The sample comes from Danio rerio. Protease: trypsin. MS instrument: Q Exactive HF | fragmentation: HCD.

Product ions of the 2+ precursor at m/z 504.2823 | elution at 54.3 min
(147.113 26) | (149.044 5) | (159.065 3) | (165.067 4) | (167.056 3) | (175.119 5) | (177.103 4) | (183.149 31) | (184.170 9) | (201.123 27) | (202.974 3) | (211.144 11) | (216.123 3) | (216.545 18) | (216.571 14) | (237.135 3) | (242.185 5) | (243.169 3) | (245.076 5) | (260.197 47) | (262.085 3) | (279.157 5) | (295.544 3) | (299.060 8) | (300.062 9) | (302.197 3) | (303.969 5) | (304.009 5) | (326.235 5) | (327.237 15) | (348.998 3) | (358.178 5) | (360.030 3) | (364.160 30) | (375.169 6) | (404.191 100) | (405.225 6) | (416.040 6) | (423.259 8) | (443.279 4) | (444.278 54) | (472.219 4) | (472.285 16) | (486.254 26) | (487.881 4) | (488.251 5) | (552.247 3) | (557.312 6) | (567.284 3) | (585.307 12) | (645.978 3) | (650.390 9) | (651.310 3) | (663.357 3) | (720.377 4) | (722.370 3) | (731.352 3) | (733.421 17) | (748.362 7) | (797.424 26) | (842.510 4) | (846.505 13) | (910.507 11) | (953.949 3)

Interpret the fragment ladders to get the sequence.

The precursor at m/z 504.2823 with charge 2+ has a neutral mass of 1006.550 Da.

y series (read from the C-terminus; start 19.018, water plus a proton):
y1 147.113: +128.095 = K
y2 260.197: +113.084 = L/I
y3 423.259: +163.062 = Y
y5 650.390: +227.131 = a gap that could be A + R, or L/I + N, or Q + V
y6 797.424: +147.034 = M(+15.99)
y7 910.507: +113.083 = L/I
From the last y ion to the intact peptide (MH+): 97.05 = P

b series, N-terminal end first, starting from the mass of a proton (1.007):
b2 211.144: +210.137 = a gap that could be L/I + P
b3 358.178: +147.034 = M(+15.99)
b4 472.219: +114.041 = N
b5 585.307: +113.088 = L/I
b6 748.362: +163.055 = Y
Delta (MH+ - H2O - last b): 241.18 = a gap that could be K + L/I

The matching peptide is PLM[Oxidation]NIYLK; 1006.552 Da is its calculated mass. The mass differences alone cannot distinguish L from I.

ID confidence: almost certain
Marked peaks:
y2	260.20
a2	183.15
y1	147.11
y6	797.42
y6-64	733.42
parent-64^2+	472.29
y7-64	846.51
b5	585.31
b2	211.14
y7	910.51
y5	650.39
y3	423.26
b6	748.36
int. LM[Oxidation]N	375.17
a5	557.31
b3	358.18
y2-18	242.19
int. LM[Oxidation]NI	488.25
a6	720.38
b4	472.22
b6-17	731.35
y2-17	243.17